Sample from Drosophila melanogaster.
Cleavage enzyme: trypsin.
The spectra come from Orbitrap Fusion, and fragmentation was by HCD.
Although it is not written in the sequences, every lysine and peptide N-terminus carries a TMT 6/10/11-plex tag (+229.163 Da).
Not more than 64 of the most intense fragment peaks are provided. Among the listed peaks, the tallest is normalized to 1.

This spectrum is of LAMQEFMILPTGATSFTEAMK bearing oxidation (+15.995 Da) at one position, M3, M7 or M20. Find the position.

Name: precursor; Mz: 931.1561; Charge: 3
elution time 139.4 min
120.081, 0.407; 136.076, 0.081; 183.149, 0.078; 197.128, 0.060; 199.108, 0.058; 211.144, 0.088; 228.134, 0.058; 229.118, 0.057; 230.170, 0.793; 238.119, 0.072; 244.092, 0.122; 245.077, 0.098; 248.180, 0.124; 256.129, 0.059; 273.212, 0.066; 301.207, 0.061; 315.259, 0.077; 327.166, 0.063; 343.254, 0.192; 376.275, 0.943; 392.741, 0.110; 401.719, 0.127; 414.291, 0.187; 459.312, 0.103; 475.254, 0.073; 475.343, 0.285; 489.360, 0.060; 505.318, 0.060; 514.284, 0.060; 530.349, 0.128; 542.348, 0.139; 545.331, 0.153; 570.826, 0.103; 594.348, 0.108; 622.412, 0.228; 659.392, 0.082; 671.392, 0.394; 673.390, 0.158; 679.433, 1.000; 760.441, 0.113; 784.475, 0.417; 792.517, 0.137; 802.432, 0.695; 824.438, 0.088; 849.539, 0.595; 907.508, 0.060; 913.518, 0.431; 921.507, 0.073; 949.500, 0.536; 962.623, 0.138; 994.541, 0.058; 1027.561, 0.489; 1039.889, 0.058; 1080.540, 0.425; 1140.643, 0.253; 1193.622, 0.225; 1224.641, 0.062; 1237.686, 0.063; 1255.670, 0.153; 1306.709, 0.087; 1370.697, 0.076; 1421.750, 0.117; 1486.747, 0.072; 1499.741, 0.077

It sits on M20: LAMQEFMILPTGATSFTEAM[+15.9949]K. It is M20, and not M7, that fits y(3) at 594.348, b(7) at 1080.540 and b(8) at 1193.622. Ion evidence (b(5) at 802.432, b(6) at 949.500 and b(7) at 1080.540) fits M20, not M3.

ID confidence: high
Explained peaks:
y(1)	376.275
y(3)	594.348
y(5)	824.438
b(1)	343.254
b(2)	414.291
b(3)	545.331
b(4)	673.390
b(5)	802.432
b(6)	949.500
b(7)	1080.540
b(8)	1193.622
b(9)	1306.709
y(2)-CH4SO	459.312
y(3)-CH4SO	530.349
y(4)-CH4SO	659.392
y(5)-CH4SO	760.441
y(6)-CH4SO	907.508
y(7)-CH4SO	994.541
y(12)-CH4SO	1421.750
a(1)	315.259
a(6)	921.507
internal PTG-H2O	238.119
internal PTG	256.129
internal PTGA	327.166
imm. F	120.081
intact tag	230.170